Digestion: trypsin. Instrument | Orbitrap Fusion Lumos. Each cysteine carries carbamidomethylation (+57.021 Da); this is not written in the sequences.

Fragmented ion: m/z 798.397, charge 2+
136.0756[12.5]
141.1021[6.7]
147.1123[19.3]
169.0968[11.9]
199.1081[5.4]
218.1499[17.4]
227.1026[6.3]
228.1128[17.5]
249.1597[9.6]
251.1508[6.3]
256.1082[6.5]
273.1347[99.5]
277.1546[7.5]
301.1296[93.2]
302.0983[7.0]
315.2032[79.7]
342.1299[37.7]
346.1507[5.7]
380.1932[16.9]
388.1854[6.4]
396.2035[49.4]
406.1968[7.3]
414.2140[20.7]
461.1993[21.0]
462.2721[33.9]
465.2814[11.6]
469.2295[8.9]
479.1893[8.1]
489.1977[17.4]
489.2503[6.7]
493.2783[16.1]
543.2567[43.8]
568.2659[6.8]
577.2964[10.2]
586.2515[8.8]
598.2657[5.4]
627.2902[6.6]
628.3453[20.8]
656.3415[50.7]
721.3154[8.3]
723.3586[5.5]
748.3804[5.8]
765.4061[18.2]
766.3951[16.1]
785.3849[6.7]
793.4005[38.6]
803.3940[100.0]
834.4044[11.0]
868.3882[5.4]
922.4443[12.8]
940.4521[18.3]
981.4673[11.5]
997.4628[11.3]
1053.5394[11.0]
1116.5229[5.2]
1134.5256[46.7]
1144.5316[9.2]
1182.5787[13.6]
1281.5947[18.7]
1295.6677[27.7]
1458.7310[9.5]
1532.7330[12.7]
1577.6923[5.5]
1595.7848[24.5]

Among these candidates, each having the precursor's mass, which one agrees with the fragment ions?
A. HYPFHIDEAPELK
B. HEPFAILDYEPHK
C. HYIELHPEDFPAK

HYIELHPEDFPAK, option C. Match counts for b and y ions: 4 for A, 2 for B and 18 for C.

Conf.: 99%
Identified fragments:
y1: 147.1123
y2: 218.1499
y3: 315.2032
y4: 462.2721
y5: 577.2964
y7: 803.3940
y8: 940.4521
y9: 1053.5394
y10: 1182.5787
y11: 1295.6677
y12: 1458.7310
b2: 301.1296
b3: 414.2140
b4: 543.2567
b5: 656.3415
b6: 793.4005
b9: 1134.5256
b10: 1281.5947
y7-H2O: 785.3849
y8-H2O: 922.4443
b3-H2O: 396.2035
b9-H2O: 1116.5229
a2: 273.1347
a5: 628.3453
a6: 765.4061
p: 1595.7848
int. PA-CO: 141.1021
int. PA: 169.0968
int. PE-CO: 199.1081
int. PE: 227.1026
int. YI-CO: 249.1597
int. LH: 251.1508
int. YI: 277.1546
int. PED: 342.1299
int. ELH: 380.1932
int. YIE-H2O: 388.1854
int. YIE: 406.1968
int. HPED: 479.1893
int. PEDF: 489.1977
int. IELH: 493.2783
int. PEDFP: 586.2515
Imm-Y: 136.0756